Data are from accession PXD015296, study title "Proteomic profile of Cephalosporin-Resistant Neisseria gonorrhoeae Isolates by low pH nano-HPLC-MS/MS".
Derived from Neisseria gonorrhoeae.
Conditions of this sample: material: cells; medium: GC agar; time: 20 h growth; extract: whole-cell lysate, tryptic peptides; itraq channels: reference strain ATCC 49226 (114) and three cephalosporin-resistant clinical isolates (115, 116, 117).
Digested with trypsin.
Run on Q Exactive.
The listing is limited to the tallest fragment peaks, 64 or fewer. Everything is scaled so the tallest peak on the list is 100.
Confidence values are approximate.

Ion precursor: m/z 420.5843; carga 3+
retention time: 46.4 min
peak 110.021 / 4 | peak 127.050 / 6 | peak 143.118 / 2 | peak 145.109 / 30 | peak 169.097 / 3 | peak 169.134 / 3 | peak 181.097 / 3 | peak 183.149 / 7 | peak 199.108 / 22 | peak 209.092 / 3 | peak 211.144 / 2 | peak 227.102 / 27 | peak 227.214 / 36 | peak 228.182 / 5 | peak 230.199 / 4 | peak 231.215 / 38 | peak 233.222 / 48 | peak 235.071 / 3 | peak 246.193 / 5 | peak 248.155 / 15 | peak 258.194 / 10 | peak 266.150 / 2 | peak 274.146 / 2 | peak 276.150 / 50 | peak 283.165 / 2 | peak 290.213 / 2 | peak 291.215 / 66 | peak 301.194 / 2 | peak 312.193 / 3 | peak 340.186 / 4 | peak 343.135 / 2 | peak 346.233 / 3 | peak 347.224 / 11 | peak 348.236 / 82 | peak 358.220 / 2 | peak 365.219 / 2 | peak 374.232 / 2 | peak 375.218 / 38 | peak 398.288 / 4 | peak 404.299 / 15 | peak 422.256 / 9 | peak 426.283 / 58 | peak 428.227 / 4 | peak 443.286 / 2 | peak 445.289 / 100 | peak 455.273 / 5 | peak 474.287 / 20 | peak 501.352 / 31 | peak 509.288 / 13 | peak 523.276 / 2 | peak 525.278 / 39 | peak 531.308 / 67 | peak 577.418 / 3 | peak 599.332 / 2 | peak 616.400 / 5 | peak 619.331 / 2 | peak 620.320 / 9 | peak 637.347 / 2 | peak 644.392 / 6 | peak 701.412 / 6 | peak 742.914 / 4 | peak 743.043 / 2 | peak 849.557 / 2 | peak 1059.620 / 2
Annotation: intact tag (145.11) | a1 (248.16) | b1 (276.15) | y1 (291.22) | a2 (347.22) | y2 (348.24) | y6++ (365.22) | b2 (375.22) | y3 (445.29) | b3 (474.29) | b4 (531.31) | y5-NH3 (599.33) | a5 (616.40) | b5 (644.39) | b6 (701.41)
Rank 1: [+144.1021]-MVVGLGNPGK[+144.1021] 99%
Chemical formula: C50[13C]6H98N14[15N]2O14S | Share of listed intensity explained: 52% | Bond coverage: 9 of 9 | Protein: Peptidyl-tRNA hydrolase (pth, Q5F9L4) | Location: 7-16 | Neutral mass: 1258.731 Da